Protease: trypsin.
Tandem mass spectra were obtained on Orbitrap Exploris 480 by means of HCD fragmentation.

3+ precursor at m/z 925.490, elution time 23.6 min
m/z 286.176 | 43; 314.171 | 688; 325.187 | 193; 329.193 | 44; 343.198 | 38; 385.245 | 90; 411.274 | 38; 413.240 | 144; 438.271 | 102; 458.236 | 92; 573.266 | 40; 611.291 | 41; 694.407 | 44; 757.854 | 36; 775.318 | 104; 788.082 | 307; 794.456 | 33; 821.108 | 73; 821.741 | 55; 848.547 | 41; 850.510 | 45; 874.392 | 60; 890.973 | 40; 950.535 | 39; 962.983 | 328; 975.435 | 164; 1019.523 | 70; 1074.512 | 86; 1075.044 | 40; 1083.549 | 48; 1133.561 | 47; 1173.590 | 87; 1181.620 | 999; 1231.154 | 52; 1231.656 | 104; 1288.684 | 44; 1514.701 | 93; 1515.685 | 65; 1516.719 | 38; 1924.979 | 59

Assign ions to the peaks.
329.193: y3
458.236: y4
573.266: y5
775.318: y7
874.392: y8
975.435: y9
1074.512: y10
1173.590: y11
1514.701: y14
757.854: y14++
1924.979: y18
962.983: y18++
1019.523: y19++
1083.549: y20++
1181.620: y22++
1231.154: y23++
821.108: y23+++
314.171: b3
413.240: b4
850.510: b8
1075.044: y20-NH3++
286.176: a3
385.245: a4
325.187: internal PVQ
411.274: internal PGKK
438.271: internal PVQI
1231.656: y23++ isotope

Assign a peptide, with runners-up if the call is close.
AEIVPVQIPGKKPEDVVTVSDDEGPR
Probability: 0.99